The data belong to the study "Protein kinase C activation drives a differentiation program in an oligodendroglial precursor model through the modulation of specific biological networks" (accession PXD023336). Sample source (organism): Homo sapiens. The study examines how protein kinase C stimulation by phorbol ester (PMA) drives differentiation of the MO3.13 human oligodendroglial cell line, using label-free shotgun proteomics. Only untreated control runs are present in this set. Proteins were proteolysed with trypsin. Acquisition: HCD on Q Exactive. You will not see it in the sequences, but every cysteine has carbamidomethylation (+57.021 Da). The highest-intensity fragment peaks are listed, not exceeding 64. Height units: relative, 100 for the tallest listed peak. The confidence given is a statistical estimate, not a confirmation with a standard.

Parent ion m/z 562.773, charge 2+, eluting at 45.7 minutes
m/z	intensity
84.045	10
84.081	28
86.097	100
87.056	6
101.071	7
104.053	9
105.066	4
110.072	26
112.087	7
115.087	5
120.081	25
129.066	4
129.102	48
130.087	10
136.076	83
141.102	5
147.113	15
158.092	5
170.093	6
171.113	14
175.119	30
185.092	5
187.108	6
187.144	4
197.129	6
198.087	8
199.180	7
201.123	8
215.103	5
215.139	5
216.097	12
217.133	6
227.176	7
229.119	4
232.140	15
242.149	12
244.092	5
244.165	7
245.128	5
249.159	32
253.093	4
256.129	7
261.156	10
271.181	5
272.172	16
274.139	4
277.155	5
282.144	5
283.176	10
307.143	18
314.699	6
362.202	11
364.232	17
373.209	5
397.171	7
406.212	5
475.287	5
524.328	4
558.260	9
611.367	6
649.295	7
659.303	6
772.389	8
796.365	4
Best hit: GGTLFGGEVCK (99%)
Modified residues: only the fixed ones
Elemental formula: C48H77N13O16S
Protein: Lamina-associated polypeptide 2, isoform alpha (TMPO, P42166)
What each peak is:
  84.045 E-18 immonium
  84.081 K-17 immonium
  86.097 L/I immonium
  87.056 a2
  120.081 F immonium
  129.102 y1-18
  130.087 y1-17
  147.113 y1
  198.087 b3-18
  216.097 b3
  244.092 int GGE
  307.143 y2
  406.212 y3
  649.295 y6
  796.365 y7